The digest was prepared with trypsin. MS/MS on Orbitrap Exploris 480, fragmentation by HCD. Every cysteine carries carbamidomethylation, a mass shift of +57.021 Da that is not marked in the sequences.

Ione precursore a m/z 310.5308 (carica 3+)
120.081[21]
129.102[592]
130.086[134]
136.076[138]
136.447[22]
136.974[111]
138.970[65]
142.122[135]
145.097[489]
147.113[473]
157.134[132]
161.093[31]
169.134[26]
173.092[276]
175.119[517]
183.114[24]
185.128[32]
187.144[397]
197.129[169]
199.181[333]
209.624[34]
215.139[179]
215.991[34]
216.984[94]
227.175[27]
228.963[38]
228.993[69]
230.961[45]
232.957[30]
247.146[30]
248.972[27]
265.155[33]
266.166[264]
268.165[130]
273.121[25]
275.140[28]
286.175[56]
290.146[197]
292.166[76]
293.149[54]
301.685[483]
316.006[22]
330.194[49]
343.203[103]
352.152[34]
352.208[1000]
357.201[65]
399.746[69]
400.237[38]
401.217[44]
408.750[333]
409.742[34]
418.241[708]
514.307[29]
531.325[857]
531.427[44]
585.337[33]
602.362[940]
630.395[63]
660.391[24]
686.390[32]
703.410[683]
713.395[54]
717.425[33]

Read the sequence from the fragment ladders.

The neutral mass is 928.571 Da for the 3+ precursor at m/z 310.5308.

y series, read from the C-terminus, beginning at water plus a proton (19.018):
y1 175.119: +156.101 = R
y2 290.146: +115.027 = D
y3 418.241: +128.095 = K
y4 531.325: +113.084 = L/I
y5 602.362: +71.037 = A
y6 703.410: +101.048 = T
Delta mass, final y ion to intact peptide (MH+): 226.17 = possibly L/I + L/I

Partial sequence: [226.17 Da]TALKDR. Mass does not tell L from I, so L stands for either.

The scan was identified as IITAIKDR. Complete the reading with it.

226.17 Da is II, whose residues add up to 226.168.
Calculated mass 928.571 Da; observed 928.571 Da.

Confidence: 99%
Matched peaks:
- 352.208: y(6)²⁺
- 602.362: y(5)
- 531.325: y(4)
- 418.241: y(3)
- 703.410: y(6)
- 175.119: y(1)
- 145.097: int TA-CO
- 301.685: y(5)²⁺
- 187.144: int IT-CO
- 408.750: y(7)²⁺
- 199.181: a(2)
- 173.092: int TA
- 266.166: y(4)²⁺
- 290.146: y(2)
- 215.139: int IT
- 197.129: int IT-H2O
- 157.134: int AI-CO
- 268.165: int ITA-H2O
- 343.203: y(6)-H2O²⁺
- 399.746: y(7)-H2O²⁺
- 286.175: int ITA
- 401.217: y(3)-NH3
- 209.624: y(3)²⁺
- 585.337: y(5)-NH3
- 185.128: int AI
- 686.390: y(6)-NH3
- 227.175: b(2)
- 273.121: y(2)-NH3